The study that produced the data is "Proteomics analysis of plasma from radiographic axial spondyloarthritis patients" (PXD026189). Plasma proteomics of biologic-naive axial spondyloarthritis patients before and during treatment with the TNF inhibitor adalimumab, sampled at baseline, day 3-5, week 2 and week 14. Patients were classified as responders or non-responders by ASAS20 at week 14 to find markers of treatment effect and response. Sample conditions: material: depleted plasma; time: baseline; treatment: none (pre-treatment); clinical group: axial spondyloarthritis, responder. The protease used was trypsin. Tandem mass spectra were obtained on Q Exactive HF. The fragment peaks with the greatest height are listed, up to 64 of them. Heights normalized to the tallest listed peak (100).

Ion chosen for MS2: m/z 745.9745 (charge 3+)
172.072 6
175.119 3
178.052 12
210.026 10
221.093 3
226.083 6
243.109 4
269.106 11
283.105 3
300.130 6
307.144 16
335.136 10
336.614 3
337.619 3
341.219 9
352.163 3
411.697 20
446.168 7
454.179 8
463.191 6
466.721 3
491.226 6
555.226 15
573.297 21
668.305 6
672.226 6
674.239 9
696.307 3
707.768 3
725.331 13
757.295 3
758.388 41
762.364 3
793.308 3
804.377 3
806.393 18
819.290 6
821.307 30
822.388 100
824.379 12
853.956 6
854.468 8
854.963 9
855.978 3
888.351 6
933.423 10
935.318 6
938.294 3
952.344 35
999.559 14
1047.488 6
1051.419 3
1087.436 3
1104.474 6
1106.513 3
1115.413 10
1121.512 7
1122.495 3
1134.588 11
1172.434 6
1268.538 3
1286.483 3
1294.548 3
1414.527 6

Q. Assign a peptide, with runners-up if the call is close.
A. MHSM(ox)NGFMYGNQPGLTM(ox)C(cam)K
Probability: 95%

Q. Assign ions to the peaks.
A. 172.072 (internal NG), 221.093 (internal YG), 243.109 (internal NQ), 269.106 (b2), 300.130 (internal GNQ), 307.144 (y2), 335.136 (internal YGN), 337.619 (b6++), 411.697 (y7++), 454.179 (y3), 463.191 (internal YGNQ), 466.721 (y8-H2O++), 491.226 (y4-CH4SO), 555.226 (y4), 668.305 (y5), 674.239 (b6), 707.768 (b12++), 725.331 (y6), 758.388 (y7-CH4SO), 793.308 (a7), 804.377 (y7-H2O), 821.307 (b7), 822.388 (y7), 888.351 (b8-CH4SO), 933.423 (y8-NH3), 935.318 (b8-NH3), 952.344 (b8), 1051.419 (b9-CH4SO), 1104.474 (y10-NH3), 1115.413 (b9), 1121.512 (y10), 1172.434 (b10), 1286.483 (b11), 1414.527 (b12)

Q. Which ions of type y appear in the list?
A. y2, y3, y4, y5, y6, y7 and y10.

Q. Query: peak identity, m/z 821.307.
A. m/z 821.307 is identified as b7, representing the first 7 residues (MHSMNGF), charge 1+.